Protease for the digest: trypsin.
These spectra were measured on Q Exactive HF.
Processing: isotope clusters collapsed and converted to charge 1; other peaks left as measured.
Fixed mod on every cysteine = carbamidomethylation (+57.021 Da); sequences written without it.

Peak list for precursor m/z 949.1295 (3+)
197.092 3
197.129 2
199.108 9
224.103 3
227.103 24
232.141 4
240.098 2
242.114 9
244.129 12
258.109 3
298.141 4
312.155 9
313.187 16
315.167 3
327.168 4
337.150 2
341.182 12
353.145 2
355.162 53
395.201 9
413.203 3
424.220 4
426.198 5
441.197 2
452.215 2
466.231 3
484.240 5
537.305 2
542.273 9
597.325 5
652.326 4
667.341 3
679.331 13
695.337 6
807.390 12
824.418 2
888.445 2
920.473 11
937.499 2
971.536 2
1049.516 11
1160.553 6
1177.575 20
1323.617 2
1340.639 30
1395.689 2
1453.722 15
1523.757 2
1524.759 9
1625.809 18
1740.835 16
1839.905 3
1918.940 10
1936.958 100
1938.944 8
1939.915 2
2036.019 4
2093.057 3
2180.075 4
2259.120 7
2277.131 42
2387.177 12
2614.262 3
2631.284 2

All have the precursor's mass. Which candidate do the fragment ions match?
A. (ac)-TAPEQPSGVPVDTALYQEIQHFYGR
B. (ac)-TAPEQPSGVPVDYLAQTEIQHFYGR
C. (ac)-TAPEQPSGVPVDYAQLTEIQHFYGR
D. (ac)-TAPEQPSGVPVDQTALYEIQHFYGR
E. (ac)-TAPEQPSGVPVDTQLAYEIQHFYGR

(ac)-TAPEQPSGVPVDTALYQEIQHFYGR, listed as A. b and y ions that find a matching peak: 23 for A, 19 for B, 19 for C, 19 for D and 20 for E.

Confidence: confident, 99%
Interpreted peaks:
197.092 → b2-H2O
197.129 → internal VP
199.108 → internal PE-CO
224.103 → internal PSG-H2O
227.103 → internal PE
232.141 → y2
240.098 → internal EQ-H2O
242.114 → internal PSG
244.129 → internal SGV
258.109 → internal EQ
298.141 → internal APE
312.155 → b3
337.150 → internal PEQ-H2O
341.182 → internal PSGV
355.162 → internal PEQ
395.201 → y3
413.203 → a4
426.198 → internal APEQ
441.197 → b4
452.215 → internal PEQP
484.240 → internal PVDTA
537.305 → internal PSGVPV
542.273 → y4
597.325 → internal PVDTAL
679.331 → y5
807.390 → y6
920.473 → y7
1049.516 → y8
1160.553 → y9-NH3
1177.575 → y9
1323.617 → y10-NH3
1340.639 → y10
1453.722 → y11
1524.759 → y12
1625.809 → y13
1740.835 → y14
1839.905 → y15
1918.940 → y16-H2O
1936.958 → y16
2036.019 → y17
2093.057 → y18
2180.075 → y19
2259.120 → y20-H2O
2277.131 → y20
2387.177 → y21-H2O
2614.262 → b23
2631.284 → y23